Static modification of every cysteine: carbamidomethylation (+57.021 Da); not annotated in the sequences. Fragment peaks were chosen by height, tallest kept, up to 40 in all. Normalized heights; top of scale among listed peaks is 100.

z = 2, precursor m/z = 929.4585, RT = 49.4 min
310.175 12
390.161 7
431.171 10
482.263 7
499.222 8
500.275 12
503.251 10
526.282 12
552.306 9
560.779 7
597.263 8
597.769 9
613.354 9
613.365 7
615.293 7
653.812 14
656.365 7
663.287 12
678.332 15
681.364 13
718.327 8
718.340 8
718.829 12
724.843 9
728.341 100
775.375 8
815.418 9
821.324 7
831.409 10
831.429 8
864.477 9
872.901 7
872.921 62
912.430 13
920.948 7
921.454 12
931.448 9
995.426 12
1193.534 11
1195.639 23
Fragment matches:
mz,ion
310.175,y2 +YK
552.306,y4 +EI
864.477,y7 +QAI
1195.639,y10 +PYA
678.332,y11 2+ +C
872.921,y14 2+ +PYE
503.251,b4
663.287,b5 +C
1193.534,b10
920.948,precursor-NH3 2+
921.454,precursor-NH3 2+ isotope
Best match: IPYECPYAQAIEIYK 0.99
Formula: C87H128N18O25S
Monoisotopic mass: 1856.9019 Da
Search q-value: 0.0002
Order not shown by the fragments: P2-E4, P6-A8, Q9-A10, E12-I13, Y14-K15

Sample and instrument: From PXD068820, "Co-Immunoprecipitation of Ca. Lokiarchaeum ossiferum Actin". Organism: Candidatus Lokiarchaeum ossiferum. Recorded for this sample: material: formaldehyde-crosslinked cell lysate; treatment: anti-Lokiactin antibody pull-down; extract: immunoprecipitation, on-bead digest. For digestion, trypsin was used. Acquisition instrument: timsTOF HT.